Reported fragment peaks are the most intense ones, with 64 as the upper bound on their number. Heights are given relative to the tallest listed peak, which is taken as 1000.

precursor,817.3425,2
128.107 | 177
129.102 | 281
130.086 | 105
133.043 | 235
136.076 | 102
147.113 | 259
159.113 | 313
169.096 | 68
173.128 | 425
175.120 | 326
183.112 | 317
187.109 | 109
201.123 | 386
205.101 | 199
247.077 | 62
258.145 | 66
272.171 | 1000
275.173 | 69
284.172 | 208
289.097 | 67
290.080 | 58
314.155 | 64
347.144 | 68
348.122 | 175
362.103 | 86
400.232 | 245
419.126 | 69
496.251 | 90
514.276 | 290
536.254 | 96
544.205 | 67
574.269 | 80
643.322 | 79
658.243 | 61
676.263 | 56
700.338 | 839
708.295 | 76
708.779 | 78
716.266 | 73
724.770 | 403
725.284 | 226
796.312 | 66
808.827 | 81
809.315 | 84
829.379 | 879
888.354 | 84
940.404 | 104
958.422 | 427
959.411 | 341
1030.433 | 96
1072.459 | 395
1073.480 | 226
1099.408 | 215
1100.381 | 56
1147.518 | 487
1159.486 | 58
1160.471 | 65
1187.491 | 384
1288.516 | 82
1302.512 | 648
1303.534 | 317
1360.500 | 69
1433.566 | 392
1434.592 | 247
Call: VTMDDNEEGENQPR (confidence 0.99)
Modified residues: none; Formula: C63H100N20O29S; Precursor error: +1.1 ppm; Bond coverage: 12 of 13; Species: Giardia intestinalis; Order taken from the database: V1-T2
Annotated peaks: 175.120 [y1 +R], 272.171 [y2 +P], 400.232 [y3 +Q], 514.276 [y4 +N], 643.322 [y5 +E], 700.338 [y6 +G], 829.379 [y7 +E], 958.422 [y8 +E], 1072.459 [y9 +N], 1187.491 [y10 +D], 1302.512 [y11 +D], 1433.566 [y12 +M], 201.123 [b2 +VT], 676.263 [b6], 940.404 [y8-H2O], 708.779 [y12-NH3²⁺], 183.112 [b2-H2O], 314.155 [b3-H2O], 544.205 [b5-H2O], 658.243 [b6-H2O], 173.128 [a2], 808.827 [parent-NH3²⁺], 247.077 [int MD], 348.122 [int TMD], 362.103 [int MDD]

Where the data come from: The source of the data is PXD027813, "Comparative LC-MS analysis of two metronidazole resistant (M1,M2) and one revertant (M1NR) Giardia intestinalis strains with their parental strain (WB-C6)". The sample derives from Giardia lamblia ATCC 50803. Sample conditions: material: trophozoite cells; medium: TYI-S-33; strain: WB-C6; genotype: parental, metronidazole sensitive. Proteolysis: trypsin. Fragmentation was carried out by HCD, with Q Exactive Plus as the instrument.